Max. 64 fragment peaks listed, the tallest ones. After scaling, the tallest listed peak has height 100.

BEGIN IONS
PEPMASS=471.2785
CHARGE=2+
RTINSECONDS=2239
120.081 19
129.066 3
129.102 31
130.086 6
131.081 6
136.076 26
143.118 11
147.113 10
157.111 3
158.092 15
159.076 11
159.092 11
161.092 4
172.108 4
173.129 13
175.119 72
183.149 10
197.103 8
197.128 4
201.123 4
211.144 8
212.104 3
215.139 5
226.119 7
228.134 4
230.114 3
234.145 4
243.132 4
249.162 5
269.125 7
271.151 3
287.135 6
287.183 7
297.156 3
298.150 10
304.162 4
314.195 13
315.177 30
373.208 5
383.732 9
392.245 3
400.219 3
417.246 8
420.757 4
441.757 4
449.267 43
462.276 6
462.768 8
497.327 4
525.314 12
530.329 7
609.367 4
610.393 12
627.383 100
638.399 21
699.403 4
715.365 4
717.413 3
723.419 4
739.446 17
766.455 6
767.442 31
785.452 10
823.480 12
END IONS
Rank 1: TGRPLLER
Conf.: 99%
PTMs: none
Monoisotopic mass: 940.5454 Da
Precursor mass error: -3.1 ppm
Intensity explained: 61%
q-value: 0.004
Neutral mass: 940.542 Da
Explained peaks: 131.081: a2, 158.092: y1-NH3, 159.076: b2, 175.119: y1, 183.149: PL-CO internal, 211.144: PL internal, 215.139: LE-CO internal, 243.132: LE internal, 287.135: y2-NH3, 287.183: a3, 298.150: b3-NH3, 304.162: y2, 314.195: y5²⁺, 315.177: b3, 383.732: y6-NH3²⁺, 392.245: y6²⁺, 400.219: y3-NH3, 417.246: y3, 420.757: y7²⁺, 462.276: parent-H2O²⁺, 462.768: parent-NH3²⁺, 525.314: b5, 530.329: y4, 609.367: y5-H2O, 627.383: y5, 638.399: b6, 739.446: a7, 766.455: y6-NH3, 767.442: b7, 823.480: y7-NH3

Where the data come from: Recorded for this sample: organism: Metallosphaera javensis; material: whole cells; treatment: none (host monoculture). The digest was prepared with trypsin. Peptides were fragmented with HCD and the spectra were recorded on Orbitrap Exploris 480.